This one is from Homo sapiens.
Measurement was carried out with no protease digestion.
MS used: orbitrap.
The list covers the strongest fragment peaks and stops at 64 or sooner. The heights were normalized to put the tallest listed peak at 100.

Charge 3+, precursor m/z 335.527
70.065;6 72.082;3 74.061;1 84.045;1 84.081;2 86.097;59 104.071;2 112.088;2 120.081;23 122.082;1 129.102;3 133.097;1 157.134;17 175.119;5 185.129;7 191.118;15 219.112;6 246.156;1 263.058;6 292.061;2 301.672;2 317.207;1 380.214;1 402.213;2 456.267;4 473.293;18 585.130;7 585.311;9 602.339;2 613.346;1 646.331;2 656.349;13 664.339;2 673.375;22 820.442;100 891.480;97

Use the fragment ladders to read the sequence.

The precursor at m/z 335.527, charge 3+, has a neutral mass of 1003.559 Da.

Reading the y ions from the C-terminus, with water plus a proton (19.018) as the start:
y1 175.119: +156.101 = R
y2 246.156: +71.037 = A
y4 473.293: +227.137 = a gap that fits A + R, or L/I + N, or Q + V (order open)
y5 602.339: +129.046 = E
y6 673.375: +71.036 = A
y7 820.442: +147.067 = F
y8 891.480: +71.038 = A
From the last y ion to the whole peptide (MH+): 113.09 = L/I

So far the sequence reads LAFAE<gap 227.137>AR, with masses in place of the unread parts. L = Leu or Ile.

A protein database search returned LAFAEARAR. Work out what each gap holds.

Gap 227.137 -> AR (227.138)
The peptide's calculated mass is 1003.556 Da.

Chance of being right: 0.99
Fragment assignments:
84.045	immonium E-H2O
86.097	immonium L/I
112.088	immonium R-NH3
120.081	immonium F
157.134	a2
175.119	y1
185.129	b2
191.118	int. AF-CO
219.112	int. AF
246.156	y2
301.672	y5²⁺
380.214	b7²⁺
402.213	y7-NH3²⁺
456.267	y4-NH3
473.293	y4
602.339	y5
656.349	y6-NH3
673.375	y6
820.442	y7
891.480	y8